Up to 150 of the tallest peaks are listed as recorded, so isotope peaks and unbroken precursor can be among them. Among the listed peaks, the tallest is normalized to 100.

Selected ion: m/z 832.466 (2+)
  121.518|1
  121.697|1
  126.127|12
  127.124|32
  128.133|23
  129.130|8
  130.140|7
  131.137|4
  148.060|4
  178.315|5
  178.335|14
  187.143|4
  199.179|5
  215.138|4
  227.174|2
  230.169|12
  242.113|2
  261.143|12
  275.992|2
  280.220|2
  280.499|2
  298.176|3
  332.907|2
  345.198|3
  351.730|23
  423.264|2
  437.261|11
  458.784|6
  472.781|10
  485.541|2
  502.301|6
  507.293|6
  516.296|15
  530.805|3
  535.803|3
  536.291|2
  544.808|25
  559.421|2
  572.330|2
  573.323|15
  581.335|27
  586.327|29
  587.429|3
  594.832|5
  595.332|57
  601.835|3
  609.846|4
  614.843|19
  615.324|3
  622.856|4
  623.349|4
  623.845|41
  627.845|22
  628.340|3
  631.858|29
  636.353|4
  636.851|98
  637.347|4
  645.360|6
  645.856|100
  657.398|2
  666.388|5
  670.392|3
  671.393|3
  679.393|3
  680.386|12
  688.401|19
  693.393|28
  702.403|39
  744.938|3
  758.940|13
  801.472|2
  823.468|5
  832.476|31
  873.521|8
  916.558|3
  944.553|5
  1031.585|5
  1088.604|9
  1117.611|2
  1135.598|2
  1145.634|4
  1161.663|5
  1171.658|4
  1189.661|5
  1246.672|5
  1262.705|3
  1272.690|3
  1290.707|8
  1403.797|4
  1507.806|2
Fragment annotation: reporter ion 126.127, reporter ion 127.124, reporter ion 128.133, reporter ion 129.130, reporter ion 130.140, reporter ion 131.137, y1 148.060, int TL-CO 187.143, int LL-CO 199.179, int TL 215.138, int LL 227.174, intact tag 230.169, y2 261.143, b6-H2O++ 507.293, b6++ 516.296, b7-H2O++ 535.803, b7-NH3++ 536.291, b7++ 544.808, b8-H2O++ 586.327, b1 587.429, b8++ 595.332, y6-H2O 615.324, b9-H2O++ 636.851, b9-H2O++ isotope 637.347, b9++ 645.856, b10-H2O++ 693.393, b10++ 702.403, b11++ 758.940, prec-H2O++ 823.468, b4 873.521, a5 916.558, b5 944.553, b6 1031.585, b7 1088.604, a8 1161.663, b8-H2O 1171.658, b8 1189.661, a9 1262.705, b9-H2O 1272.690, b9 1290.707, b10 1403.797
Sequences that fit:
  [+229.1629]-K[+229.1629]DGNASGTTLLE, firm
Modified residues: a TMT 6/10/11-plex tag on the N-terminus and a TMT 6/10/11-plex tag on K1; Elemental formula: C65[13C]8H124N16[15N]2O25; Calculated mass: 1662.9194 Da; Matched intensity: 61%; Cleavages seen: 9 of 11; Residues the ladder does not order: D2-N4

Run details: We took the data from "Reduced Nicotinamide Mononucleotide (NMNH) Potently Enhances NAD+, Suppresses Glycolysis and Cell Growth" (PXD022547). Sample: Homo sapiens. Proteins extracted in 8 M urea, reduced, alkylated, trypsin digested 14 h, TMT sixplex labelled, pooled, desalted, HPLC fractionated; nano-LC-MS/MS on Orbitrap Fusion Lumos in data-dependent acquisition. Recorded for this sample: material: cultured cells. Digest: trypsin. The instrument was Orbitrap Fusion Lumos, and the fragmentation method was HCD.